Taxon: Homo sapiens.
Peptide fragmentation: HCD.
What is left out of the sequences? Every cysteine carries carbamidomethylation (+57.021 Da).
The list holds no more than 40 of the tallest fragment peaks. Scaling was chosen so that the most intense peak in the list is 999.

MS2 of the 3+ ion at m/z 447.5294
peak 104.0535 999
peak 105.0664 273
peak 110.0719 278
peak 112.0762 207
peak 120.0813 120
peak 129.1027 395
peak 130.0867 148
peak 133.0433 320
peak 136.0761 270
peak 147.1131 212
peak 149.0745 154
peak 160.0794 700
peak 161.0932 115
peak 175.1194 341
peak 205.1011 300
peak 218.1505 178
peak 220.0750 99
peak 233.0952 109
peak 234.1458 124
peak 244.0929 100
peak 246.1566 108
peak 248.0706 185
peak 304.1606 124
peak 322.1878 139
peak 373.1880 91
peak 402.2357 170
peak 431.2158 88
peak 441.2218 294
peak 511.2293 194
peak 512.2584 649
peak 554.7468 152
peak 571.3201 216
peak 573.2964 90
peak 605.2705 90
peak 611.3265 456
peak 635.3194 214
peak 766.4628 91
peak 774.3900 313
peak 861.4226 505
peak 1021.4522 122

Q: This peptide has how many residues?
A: It has 11 residues.

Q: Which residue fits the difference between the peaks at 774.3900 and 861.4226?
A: Difference 87.0326, in line with serine (S) (residue mass 87.0320).

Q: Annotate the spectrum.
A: y(1) at 175.12, y(2) at 304.16, y(3) at 441.22, y(4) at 512.26, y(5) at 611.33, y(6) at 774.39, y(7) at 861.42, y(7)^2 at 431.22, y(8) at 1021.45, y(8)^2 at 511.23, y(9)^2 at 554.75, y(10)^2 at 605.27, b(2) at 233.10, a(2) at 205.10, internal SC-CO at 220.08, internal SC at 248.07, imm(M) at 104.05, imm(H) at 110.07, imm(C(cam)) at 133.04, imm(Y) at 136.08

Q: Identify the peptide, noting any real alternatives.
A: MTSCSYVAHER
Estimated confidence: very strong, 99%

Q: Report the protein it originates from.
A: Twist-related protein 2 (TWIST2, Q8WVJ9), residues 130 to 140.

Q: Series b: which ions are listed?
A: b2.

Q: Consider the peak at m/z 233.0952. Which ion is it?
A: The peak at m/z 233.0952 is b(2): the first 2 residues (MT), charge 1+.

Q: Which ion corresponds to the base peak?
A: m/z 104.0535 is imm(M): the immonium ion of methionine.